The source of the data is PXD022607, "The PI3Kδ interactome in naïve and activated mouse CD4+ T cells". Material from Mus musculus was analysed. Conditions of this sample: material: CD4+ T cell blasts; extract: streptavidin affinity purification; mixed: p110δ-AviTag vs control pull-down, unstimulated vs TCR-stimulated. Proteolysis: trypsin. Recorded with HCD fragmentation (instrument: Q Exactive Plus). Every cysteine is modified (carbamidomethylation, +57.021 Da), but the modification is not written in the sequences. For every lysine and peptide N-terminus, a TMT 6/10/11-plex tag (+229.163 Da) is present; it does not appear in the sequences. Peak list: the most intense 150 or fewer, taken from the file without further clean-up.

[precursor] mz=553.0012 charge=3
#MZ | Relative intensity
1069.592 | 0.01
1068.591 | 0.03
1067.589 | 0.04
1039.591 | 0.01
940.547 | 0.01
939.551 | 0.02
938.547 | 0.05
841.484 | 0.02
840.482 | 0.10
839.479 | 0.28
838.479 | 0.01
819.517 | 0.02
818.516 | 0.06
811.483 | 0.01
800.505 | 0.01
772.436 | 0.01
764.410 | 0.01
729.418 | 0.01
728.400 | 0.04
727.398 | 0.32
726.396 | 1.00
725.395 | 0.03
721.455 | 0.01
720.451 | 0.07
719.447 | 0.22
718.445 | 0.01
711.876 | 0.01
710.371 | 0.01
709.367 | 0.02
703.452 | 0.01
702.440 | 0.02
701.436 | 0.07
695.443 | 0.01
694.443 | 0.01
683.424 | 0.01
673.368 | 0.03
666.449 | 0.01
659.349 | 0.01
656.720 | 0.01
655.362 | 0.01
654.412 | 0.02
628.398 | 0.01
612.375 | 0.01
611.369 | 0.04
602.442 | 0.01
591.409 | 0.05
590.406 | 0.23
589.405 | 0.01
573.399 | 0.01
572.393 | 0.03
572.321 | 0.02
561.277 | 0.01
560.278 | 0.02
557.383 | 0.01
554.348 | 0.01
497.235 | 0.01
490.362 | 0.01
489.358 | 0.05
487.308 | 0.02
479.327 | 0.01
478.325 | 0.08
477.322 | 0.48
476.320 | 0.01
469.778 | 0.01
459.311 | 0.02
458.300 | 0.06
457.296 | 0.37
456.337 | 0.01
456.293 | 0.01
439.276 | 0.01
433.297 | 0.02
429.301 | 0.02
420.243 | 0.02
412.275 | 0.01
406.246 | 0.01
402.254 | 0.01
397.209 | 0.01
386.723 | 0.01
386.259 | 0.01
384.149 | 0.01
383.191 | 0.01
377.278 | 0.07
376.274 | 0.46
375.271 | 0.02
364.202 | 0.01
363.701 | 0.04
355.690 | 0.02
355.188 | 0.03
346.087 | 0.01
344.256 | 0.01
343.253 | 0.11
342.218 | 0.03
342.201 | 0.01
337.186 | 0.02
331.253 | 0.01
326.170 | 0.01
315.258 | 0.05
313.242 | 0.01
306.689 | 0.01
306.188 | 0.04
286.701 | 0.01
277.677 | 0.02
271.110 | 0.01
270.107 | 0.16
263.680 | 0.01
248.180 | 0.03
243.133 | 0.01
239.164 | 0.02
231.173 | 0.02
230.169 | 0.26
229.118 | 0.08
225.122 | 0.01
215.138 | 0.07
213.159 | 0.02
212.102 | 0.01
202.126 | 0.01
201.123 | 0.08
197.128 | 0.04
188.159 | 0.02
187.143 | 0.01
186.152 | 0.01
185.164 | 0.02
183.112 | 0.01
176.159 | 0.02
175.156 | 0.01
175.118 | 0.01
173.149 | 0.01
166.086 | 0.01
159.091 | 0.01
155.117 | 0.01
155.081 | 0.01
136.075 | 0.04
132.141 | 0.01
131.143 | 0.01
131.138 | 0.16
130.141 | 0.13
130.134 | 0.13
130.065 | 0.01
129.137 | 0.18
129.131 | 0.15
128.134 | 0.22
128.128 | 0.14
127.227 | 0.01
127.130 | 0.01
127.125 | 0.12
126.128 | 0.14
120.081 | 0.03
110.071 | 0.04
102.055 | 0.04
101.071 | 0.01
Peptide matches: {"LNPGDIVELTK": "99%"}
Molecular formula: C69[13C]8H131N15[15N]2O22 | Error: -2.8 ppm | Intensity explained: 87% | Bond coverage: 9 of 10 | From protein: Proto-oncogene vav (Vav1, P27870) | Neutral mass: 1655.982 Da | Order not shown by the fragments: P3-G4
Ion assignments:
mz,ion
726.40,b5
477.32,y2
376.27,y1
457.30,b2
727.40,b5 iso1
839.48,b6
230.17,intact tag
590.41,y3
719.45,y4
128.13,reporter
129.14,reporter
131.14,reporter
270.11,internal PGD
129.13,reporter
128.13,reporter
126.13,reporter
130.14,reporter
130.13,reporter
127.13,reporter
343.25,b1
840.48,b6 iso1
478.33,y2 iso1
229.12,internal DI
201.12,internal DI-CO
720.45,y4 iso1
701.44,y4-H2O
377.28,y1 iso1
215.14,internal LT
458.30,b2 iso1
818.52,y5
591.41,y3 iso1
938.55,b7
315.26,a1
1067.59,b8
102.06,imm E
728.40,b5 iso2
197.13,internal LT-H2O
611.37,b4
572.39,y3-H2O
1068.59,b8 iso1
185.16,internal IV-CO
939.55,b7 iso1
429.30,a2
459.31,y2-H2O
239.16,y2^2
213.16,internal IV
702.44,y4-H2O iso1
841.48,b6 iso2
231.17,intact tag iso1
819.52,y5 iso1
709.37,b5-NH3
243.13,internal EL
187.14,internal LT-CO
225.12,internal EL-H2O
271.11,internal PGD iso1
212.10,internal NP
384.15,internal NPGD
383.19,internal PGDI
127.13,reporter
811.48,a6
286.70,y3-H2O^2
479.33,y2 iso2
1039.59,a8
573.40,y3-H2O iso1
131.14,reporter
344.26,b1 iso1
721.46,y4 iso2
940.55,b7 iso2
132.14,reporter iso1
800.51,y5-H2O
342.20,internal IVE
155.08,internal PG
710.37,b5-NH3 iso1
612.38,b4 iso1
1069.59,b8 iso2
202.13,internal DI-CO iso1